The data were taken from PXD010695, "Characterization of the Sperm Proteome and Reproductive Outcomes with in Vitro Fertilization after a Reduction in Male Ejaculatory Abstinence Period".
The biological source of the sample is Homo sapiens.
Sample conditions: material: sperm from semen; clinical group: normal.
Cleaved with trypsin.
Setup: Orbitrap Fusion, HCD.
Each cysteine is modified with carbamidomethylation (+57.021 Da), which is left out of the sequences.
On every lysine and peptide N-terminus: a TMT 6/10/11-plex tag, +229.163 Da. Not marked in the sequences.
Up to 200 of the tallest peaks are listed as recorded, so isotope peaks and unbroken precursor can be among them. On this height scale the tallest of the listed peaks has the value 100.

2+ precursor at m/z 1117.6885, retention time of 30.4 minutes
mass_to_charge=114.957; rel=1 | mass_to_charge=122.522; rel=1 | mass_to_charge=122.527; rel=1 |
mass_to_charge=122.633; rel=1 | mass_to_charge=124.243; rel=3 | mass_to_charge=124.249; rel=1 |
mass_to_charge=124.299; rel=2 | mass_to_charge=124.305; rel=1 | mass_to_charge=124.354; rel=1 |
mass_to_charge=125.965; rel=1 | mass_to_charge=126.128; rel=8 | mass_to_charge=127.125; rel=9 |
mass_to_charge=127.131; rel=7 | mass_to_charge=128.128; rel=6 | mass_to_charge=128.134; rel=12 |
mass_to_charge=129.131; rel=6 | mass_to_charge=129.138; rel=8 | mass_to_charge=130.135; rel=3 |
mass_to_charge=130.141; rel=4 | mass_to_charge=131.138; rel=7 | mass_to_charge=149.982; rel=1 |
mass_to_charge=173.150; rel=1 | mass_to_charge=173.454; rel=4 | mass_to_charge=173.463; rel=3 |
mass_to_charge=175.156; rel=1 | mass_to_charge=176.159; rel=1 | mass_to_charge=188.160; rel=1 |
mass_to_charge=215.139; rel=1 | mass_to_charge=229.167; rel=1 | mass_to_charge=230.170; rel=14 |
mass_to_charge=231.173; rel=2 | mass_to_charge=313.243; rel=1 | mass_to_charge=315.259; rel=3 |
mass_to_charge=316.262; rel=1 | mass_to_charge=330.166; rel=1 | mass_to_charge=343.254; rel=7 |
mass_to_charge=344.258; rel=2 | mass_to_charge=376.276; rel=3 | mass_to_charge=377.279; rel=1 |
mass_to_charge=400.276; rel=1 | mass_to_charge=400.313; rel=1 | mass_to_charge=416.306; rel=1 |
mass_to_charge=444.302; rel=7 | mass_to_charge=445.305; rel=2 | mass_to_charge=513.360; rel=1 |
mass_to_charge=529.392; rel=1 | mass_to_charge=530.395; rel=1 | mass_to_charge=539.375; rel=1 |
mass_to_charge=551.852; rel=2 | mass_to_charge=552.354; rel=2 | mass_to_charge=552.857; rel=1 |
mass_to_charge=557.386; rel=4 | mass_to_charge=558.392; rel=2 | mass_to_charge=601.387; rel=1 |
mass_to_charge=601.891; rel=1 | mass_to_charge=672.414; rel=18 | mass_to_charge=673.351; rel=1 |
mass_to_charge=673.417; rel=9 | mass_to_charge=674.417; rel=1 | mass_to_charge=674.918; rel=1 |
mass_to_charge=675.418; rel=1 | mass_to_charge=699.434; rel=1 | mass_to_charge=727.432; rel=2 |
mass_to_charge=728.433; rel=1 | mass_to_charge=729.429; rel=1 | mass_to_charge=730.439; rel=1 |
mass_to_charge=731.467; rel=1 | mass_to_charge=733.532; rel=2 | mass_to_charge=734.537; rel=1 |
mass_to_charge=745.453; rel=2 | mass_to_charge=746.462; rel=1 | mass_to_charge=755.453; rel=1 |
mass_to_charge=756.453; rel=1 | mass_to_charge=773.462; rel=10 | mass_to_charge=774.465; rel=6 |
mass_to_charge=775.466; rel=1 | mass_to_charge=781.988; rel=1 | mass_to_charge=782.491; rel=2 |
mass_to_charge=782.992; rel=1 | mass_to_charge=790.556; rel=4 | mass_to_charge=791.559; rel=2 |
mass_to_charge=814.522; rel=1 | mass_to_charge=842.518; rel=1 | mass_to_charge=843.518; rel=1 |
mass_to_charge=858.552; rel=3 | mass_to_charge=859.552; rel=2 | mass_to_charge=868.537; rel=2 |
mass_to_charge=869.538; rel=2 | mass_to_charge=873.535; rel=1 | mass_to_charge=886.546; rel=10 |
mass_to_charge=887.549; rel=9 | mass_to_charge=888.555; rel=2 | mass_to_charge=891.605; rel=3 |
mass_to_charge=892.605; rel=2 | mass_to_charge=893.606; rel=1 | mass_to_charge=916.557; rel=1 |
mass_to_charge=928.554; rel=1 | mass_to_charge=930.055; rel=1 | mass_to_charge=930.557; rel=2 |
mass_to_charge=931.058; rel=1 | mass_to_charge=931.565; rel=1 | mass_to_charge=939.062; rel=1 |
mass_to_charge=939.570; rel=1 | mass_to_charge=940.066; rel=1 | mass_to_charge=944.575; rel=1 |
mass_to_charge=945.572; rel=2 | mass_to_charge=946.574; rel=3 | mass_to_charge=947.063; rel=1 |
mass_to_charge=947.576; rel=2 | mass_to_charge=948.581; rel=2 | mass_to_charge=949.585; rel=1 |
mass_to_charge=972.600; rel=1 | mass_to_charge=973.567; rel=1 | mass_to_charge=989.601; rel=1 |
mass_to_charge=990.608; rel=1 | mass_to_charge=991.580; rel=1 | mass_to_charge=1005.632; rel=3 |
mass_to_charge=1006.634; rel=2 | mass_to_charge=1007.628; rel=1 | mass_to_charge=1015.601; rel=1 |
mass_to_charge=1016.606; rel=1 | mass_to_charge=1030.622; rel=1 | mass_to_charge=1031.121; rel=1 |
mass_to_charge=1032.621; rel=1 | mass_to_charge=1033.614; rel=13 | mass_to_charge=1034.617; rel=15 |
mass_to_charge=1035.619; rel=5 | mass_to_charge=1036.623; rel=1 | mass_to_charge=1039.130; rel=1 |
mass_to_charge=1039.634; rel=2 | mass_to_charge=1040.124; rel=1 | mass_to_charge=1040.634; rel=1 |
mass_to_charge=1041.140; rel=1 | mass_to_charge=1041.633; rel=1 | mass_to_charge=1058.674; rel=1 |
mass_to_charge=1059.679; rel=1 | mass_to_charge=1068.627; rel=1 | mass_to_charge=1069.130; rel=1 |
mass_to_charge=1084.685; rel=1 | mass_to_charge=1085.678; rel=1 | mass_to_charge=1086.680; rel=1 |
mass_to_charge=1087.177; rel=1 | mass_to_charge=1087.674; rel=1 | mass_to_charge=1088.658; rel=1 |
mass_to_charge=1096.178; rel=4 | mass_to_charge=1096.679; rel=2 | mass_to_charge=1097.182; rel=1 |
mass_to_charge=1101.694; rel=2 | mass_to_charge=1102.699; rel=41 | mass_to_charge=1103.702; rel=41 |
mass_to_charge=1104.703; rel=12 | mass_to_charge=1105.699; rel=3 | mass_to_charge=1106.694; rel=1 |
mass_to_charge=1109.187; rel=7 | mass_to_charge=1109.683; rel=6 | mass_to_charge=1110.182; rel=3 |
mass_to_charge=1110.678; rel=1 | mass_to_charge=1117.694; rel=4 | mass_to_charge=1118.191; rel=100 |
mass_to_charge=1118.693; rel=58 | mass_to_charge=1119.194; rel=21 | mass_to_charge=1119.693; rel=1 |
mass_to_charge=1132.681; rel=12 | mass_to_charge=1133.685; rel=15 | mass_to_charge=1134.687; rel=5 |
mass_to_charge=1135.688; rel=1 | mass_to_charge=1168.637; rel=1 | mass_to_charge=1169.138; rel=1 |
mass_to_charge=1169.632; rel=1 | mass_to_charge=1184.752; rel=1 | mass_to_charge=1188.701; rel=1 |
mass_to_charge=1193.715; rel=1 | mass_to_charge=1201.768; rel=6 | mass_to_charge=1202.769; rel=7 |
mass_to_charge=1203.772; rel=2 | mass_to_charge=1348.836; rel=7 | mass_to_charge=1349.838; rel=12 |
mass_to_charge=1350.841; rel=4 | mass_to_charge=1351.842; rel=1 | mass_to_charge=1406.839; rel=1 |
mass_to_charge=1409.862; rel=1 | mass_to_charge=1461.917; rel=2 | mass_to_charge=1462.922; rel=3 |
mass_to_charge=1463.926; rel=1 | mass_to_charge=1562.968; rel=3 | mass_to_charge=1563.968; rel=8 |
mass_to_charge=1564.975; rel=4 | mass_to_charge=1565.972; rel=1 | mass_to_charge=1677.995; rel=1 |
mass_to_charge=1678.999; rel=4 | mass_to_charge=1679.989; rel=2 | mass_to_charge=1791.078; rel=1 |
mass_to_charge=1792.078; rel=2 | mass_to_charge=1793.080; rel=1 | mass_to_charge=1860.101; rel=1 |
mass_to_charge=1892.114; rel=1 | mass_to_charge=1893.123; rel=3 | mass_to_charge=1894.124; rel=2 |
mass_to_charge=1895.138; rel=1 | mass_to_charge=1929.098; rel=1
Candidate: LTLDTIFVPNTGKK
Estimated confidence: confident, 99%
Elemental formula: C95[13C]12H179N20[15N]3O27; Error: -1.3 ppm; Share of listed intensity explained: 60%; Cleavages seen: 12 of 13; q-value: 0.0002; Taxon: Homo sapiens; Neutral mass: 2233.362 Da; Order taken from the database: P9-N10
Fragment assignments:
| m/z | ion |
|---|---|
| 1103.702 | y6 M+1 |
| 1102.699 | y6 |
| 672.414 | b4 |
| 1034.617 | b7 M+1 |
| 1133.685 | b8 M+1 |
| 230.170 | tag ion |
| 1033.614 | b7 |
| 1104.703 | y6 M+2 |
| 1132.681 | b8 |
| 1349.838 | y8 M+1 |
| 128.134 | reporter ion |
| 773.462 | b5 |
| 886.546 | b6 |
| 887.549 | b6 M+1 |
| 127.125 | reporter ion |
| 673.417 | b4 M+1 |
| 129.138 | reporter ion |
| 126.128 | reporter ion |
| 127.131 | reporter ion |
| 1348.836 | y8 |
| 343.254 | b1 |
| 1109.187 | parent-NH3 2+ |
| 1202.769 | y7 M+1 |
| 131.138 | reporter ion |
| 444.302 | b2 |
| 1109.683 | parent-NH3 2+ M+1 |
| 774.465 | b5 M+1 |
| 129.131 | reporter ion |
| 128.128 | reporter ion |
| 1201.768 | y7 |
| 1134.687 | b8 M+2 |
| 1035.619 | b7 M+2 |
| 1117.694 | parent 2+ |
| 1350.841 | y8 M+2 |
| 130.141 | reporter ion |
| 557.386 | b3 |
| 790.556 | y3 |
| 1562.968 | y10 |
| 376.276 | y1 |
| 315.259 | a1 |
| 1110.182 | parent-NH3 2+ M+2 |
| 946.574 | y13 2+ |
| 130.135 | reporter ion |
| 891.605 | y4 |
| 1105.699 | y6 M+3 |
| 858.552 | a6 |
| 445.305 | b2 M+1 |
| 868.537 | b6-H2O |
| 1461.917 | y9 |
| 791.559 | y3 M+1 |
| 558.392 | b3 M+1 |
| 892.605 | y4 M+1 |
| 888.555 | b6 M+2 |
| 859.552 | a6 M+1 |
| 869.538 | b6-H2O M+1 |
| 727.432 | int PNTGK |
| 231.173 | tag ion M+1 |
| 1203.772 | y7 M+2 |
| 344.258 | b1 M+1 |
| 733.532 | y2 |
| 1677.995 | y11 |
| 1085.678 | y6-NH3 |
| 775.466 | b5 M+2 |
| 1086.680 | y6-NH3 M+1 |
| 674.417 | b4 M+2 |
| 1110.678 | parent-NH3 2+ M+3 |
| 1135.688 | b8 M+3 |
| 529.392 | a3 |
| 377.279 | y1 M+1 |
| 1036.623 | b7 M+3 |
| 728.433 | int PNTGK M+1 |
| 755.453 | b5-H2O |
| 734.537 | y2 M+1 |
| 1892.114 | y13 |
| 731.467 | y9 2+ |
| 756.453 | b5-H2O M+1 |
| 416.306 | a2 |
| 530.395 | a3 M+1 |
| 316.262 | a1 M+1 |
| 1351.842 | y8 M+3 |
| 1016.606 | b7-H2O M+1 |
| 1791.078 | y12 |
| 1084.685 | y6-H2O |
| 781.988 | y10 2+ |
| 893.606 | y4 M+2 |
| 1015.601 | b7-H2O |
| 930.055 | b13 2+ |
| 601.387 | y7 2+ |
| 330.166 | int TLD |
| 539.375 | b3-H2O |
| 215.139 | int TL |